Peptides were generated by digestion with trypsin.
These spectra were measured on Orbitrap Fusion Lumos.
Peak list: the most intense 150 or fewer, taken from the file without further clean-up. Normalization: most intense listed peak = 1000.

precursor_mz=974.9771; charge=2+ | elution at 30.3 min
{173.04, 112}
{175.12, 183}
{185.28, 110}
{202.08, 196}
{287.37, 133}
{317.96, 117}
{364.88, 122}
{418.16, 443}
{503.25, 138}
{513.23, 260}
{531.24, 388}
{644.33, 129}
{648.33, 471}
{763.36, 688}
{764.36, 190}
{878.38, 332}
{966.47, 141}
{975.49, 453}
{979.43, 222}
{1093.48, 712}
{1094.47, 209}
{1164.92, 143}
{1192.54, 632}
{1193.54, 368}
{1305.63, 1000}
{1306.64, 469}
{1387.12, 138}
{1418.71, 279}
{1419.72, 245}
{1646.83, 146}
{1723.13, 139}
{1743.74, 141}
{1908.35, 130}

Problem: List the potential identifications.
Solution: NSTDIILVNTN(deam)DKTEDR (secure)

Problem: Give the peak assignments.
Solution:
- 1305.63: y11
- 1093.48: y9
- 763.36: y6
- 1192.54: y10
- 648.33: y5
- 1306.64: y11 isotope
- 418.16: b4
- 531.24: b5
- 1193.54: y10 isotope
- 878.38: y7
- 1418.71: y12
- 513.23: b5-H2O
- 1419.72: y12 isotope
- 979.43: y8
- 1094.47: y9 isotope
- 202.08: b2
- 764.36: y6 isotope
- 175.12: y1
- 1646.83: y14
- 966.47: p-NH3^2
- 503.25: a5
- 644.33: b6

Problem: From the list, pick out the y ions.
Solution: y1, y5, y6, y7, y8, y9, y10, y11, y12 and y14.

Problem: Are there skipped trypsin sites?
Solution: 1, located after K13.